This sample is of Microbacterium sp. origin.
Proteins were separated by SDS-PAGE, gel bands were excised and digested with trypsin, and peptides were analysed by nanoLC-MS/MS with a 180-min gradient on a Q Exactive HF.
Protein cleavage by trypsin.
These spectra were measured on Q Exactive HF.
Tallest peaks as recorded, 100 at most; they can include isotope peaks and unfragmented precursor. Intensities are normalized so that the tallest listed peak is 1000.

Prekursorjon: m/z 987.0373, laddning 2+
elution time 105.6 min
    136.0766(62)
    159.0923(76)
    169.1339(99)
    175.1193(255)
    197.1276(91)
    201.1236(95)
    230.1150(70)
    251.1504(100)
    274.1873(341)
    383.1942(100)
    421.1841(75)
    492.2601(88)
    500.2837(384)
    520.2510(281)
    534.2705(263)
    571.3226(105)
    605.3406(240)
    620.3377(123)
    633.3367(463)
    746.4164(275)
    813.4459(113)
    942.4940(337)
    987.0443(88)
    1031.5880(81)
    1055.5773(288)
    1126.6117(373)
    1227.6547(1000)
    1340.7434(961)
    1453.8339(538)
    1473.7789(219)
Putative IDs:
* VPADHLITALEELAPEVR - 99%
PTMs: none
Elemental formula: C88H145N23O28
Theoretical neutral mass: 1972.0629 Da
Share of listed intensity explained: 94%
Bonds covered: 13 of 17
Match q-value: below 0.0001
Order not fixed by the main ion series: V1-P2, A3-D4, E12-L13, P15-E16
Peak assignments: a2 at 169.1339, y1 at 175.1193, b2 at 197.1276, internal-HL at 251.1504, y2 at 274.1873, b4 at 383.1942, internal-PADH at 421.1841, a5 at 492.2601, y4 at 500.2837, b5 at 520.2510, internal-PADHL at 534.2705, y5 at 571.3226, a6 at 605.3406, b6 at 633.3367, b7 at 746.4164, y7 at 813.4459, y8 at 942.4940, p 2+ at 987.0443, b10 at 1031.5880, y9 at 1055.5773, y10 at 1126.6117, y11 at 1227.6547, y12 at 1340.7434, y13 at 1453.8339, b14 at 1473.7789